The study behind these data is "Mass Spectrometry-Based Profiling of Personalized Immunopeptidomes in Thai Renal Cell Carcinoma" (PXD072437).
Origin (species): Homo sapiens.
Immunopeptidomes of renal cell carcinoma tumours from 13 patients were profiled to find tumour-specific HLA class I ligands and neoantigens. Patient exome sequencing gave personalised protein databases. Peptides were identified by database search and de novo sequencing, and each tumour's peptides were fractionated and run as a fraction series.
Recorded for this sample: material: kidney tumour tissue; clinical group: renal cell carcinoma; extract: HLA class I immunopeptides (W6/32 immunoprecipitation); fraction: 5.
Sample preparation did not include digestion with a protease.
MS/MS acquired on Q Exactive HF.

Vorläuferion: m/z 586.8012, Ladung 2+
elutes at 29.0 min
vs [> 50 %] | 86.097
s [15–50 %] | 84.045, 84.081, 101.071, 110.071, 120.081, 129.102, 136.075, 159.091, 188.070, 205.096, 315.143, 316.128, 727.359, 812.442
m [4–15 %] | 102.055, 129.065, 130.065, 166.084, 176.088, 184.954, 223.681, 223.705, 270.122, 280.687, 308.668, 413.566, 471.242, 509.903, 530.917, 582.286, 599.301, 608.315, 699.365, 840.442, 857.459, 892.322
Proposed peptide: GAWRQQIQW [0.99]
PTMs: none
Elemental formula: C54H77N17O13
Precursor error: -0.7 ppm
Explained intensity: 54%
Bonds covered: 7 of 8
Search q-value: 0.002
Measured neutral mass: 1171.588 Da
Residues whose order the peaks leave open: G1-A2
Ions assigned: y1 = 205.096, b2 = 129.065, b3 = 315.143, b4 = 471.242, b5 = 599.301, b6 = 727.359, b7 = 840.442, y2-NH3 = 316.128, a2 = 101.071, a6 = 699.365, a7 = 812.442, Q-NH3 immonium = 84.045, L/I immonium = 86.097, W immonium = 159.091